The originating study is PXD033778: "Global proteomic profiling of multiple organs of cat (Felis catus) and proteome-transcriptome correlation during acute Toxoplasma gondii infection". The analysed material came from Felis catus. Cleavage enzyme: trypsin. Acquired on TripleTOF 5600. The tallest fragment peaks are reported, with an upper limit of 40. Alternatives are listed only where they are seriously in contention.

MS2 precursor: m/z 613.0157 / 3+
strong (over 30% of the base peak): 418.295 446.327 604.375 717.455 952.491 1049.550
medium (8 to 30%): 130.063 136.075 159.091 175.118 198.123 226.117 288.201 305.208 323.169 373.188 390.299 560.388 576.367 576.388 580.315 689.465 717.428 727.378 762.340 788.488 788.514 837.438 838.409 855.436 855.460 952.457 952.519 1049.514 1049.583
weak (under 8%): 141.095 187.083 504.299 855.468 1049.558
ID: (itraq8)-IWLAPPQFYEIR
Conf.: 0.99
Runners-up: -
Mods: an iTRAQ 8-plex tag on the N-terminus
Precursor mass error: +0.6 ppm
Intensity explained: 72%
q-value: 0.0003
Taxon: Felis catus
Observed mass: 1836.025 Da
Residues whose order the peaks leave open: Y9-E10
Matched peaks:
136.075,Imm-Y
159.091,Imm-W
175.118,y1
198.123,internal PQ-CO
226.117,internal PQ
288.201,y2
323.169,internal PPQ
373.188,internal PQF
390.299,a1
418.295,b1
576.388,a2
580.315,y4
604.375,b2
689.465,a3
717.455,b3
727.378,y5
762.340,internal PPQFYE
788.488,b4
837.438,y6-H2O
838.409,y6-NH3
855.436,y6
952.491,y7
1049.550,y8